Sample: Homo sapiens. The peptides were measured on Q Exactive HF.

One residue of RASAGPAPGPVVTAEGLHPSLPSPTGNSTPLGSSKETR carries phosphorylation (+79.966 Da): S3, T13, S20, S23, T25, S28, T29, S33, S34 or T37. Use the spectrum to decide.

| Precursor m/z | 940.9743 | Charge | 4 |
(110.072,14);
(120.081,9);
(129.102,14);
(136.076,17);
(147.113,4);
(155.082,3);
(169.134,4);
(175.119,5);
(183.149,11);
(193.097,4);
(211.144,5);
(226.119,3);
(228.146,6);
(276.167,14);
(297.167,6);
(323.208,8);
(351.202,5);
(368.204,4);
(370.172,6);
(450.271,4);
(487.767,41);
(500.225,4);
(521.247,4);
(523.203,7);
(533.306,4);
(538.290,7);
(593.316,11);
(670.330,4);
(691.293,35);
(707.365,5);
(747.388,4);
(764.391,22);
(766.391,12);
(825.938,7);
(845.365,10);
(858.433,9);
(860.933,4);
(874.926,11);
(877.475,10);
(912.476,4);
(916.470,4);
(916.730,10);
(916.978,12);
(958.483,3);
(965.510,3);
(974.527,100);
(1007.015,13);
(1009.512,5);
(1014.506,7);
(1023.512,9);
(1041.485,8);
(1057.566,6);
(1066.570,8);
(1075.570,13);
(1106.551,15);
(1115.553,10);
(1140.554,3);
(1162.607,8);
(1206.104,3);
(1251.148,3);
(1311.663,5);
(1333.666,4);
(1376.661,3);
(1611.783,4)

RAS[Phospho]AGPAPGPVVTAEGLHPSLPSPTGNSTPLGSSKETR, with S3 as the site. Ion evidence (b7 at 691.293, b9 at 845.365 and b11 at 1041.485) fits S3, not T13. The ions b7 at 691.293, b9 at 845.365 and y20++ at 1007.015 fit S3 and not S20. b7 at 691.293, b9 at 845.365 and y20++ at 1007.015 can be matched with the modification on S3, but not with it on S23.

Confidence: near certain, 99%
Peak annotations: 175.119 is y1, 276.167 is y2, 533.306 is y4, 707.365 is y6, 764.391 is y7, 877.475 is y8, 974.527 is y9, 487.767 is y9++, 1075.570 is y10, 538.290 is y10++, 1162.607 is y11, 1333.666 is y13, 766.391 is y15++, 858.433 is y17++, 958.483 is y19++, 1007.015 is y20++, 228.146 is b2, 523.203 is b5, 691.293 is b7, 845.365 is b9, 1041.485 is b11, 521.247 is b11++, 1140.554 is b12, 1611.783 is b17, 874.926 is b18++, 1023.512 is b21++, 1115.553 is b23++, 1057.566 is y10-H2O, 297.167 is b3-H3PO4, 368.204 is b4-H3PO4, 593.316 is b7-H3PO4, 747.388 is b9-H3PO4, 825.938 is b18-H3PO4++, 1014.506 is b21-H2O++, 1066.570 is b23-H3PO4++, 1106.551 is b23-H2O++, 1251.148 is b27-H3PO4++, 916.470 is p-H3PO4++++, 155.082 is int(GP), 183.149 is int(LP-CO), 211.144 is int(LP), 226.119 is int(AGP), 351.202 is int(PGPV), 370.172 is int(PTGN), 450.271 is int(PGPVV), 110.072 is immonium H, 916.730 is p-H3PO4++++ iso1, 916.978 is p-H3PO4++++ iso2